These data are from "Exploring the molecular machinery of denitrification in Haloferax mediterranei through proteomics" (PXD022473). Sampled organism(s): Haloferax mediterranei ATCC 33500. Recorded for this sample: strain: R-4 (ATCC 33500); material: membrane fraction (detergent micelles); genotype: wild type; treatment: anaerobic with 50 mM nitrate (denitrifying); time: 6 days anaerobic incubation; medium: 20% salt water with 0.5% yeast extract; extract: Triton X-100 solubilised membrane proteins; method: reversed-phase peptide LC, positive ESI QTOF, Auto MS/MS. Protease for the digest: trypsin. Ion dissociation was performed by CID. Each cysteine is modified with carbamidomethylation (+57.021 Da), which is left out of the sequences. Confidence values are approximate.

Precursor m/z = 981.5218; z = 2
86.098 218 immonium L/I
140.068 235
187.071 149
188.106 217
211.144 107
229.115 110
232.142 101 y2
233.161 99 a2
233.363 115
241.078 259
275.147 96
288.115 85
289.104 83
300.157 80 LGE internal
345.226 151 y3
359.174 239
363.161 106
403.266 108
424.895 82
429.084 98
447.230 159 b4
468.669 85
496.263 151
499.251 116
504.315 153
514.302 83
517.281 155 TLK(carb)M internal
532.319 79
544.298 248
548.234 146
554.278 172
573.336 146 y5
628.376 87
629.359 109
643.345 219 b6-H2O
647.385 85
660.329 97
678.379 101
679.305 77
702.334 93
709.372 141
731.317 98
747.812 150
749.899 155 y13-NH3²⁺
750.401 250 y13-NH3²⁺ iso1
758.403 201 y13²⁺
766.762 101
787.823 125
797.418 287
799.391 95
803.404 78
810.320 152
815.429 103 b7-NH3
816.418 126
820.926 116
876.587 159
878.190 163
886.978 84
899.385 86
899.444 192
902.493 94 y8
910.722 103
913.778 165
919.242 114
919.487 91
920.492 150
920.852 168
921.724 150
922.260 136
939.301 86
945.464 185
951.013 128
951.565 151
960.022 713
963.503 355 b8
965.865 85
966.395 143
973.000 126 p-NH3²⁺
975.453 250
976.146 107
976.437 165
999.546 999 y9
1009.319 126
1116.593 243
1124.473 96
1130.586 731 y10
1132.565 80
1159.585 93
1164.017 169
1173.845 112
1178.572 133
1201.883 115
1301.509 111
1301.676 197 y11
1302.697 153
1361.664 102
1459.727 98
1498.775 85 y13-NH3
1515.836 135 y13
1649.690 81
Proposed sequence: FLGETLK(carb)MPVTEDLLGR
Chance of being right: 90%
Cleavages seen: 8 of 16 | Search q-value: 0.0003 | Species: Haloferax mediterranei | Measured neutral mass: 1961.029 Da | Stretches of unproven order: F1-E4, T5-L6, V10-E12, D13-L14, G16-R17